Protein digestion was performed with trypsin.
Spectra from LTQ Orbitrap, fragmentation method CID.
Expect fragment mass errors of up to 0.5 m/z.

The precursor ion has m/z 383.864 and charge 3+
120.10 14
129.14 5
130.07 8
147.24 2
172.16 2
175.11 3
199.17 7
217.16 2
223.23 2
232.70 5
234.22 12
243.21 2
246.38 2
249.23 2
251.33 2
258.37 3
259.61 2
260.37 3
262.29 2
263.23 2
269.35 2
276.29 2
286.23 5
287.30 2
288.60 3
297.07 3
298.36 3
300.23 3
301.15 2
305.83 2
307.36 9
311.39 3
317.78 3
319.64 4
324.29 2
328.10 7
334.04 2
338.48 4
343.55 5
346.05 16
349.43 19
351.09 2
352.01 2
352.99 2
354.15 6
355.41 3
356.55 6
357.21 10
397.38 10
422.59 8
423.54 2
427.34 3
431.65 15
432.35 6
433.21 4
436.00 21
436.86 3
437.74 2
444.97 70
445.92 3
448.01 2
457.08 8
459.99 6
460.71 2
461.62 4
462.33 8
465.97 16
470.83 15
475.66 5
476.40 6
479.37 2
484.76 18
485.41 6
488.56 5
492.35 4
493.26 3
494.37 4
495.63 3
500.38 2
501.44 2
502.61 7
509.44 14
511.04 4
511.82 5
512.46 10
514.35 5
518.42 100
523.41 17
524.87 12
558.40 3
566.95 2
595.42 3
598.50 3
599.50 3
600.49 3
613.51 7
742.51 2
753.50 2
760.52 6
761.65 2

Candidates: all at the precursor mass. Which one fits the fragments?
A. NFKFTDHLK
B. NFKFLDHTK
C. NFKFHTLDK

It is A, NFKFTDHLK.

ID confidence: secure
Peak identities:
120.10: F immonium
147.24: y1+
234.22: a2+
262.29: b2+
307.36: y5++
346.05: y8+++
397.38: y3+
436.00: y7-H2O++
444.97: y7++
509.44: y8-H2O++ or a4+
512.46: y4+
518.42: y8++
613.51: y5+
753.50: b6+
760.52: y6+
761.65: y6+ 13C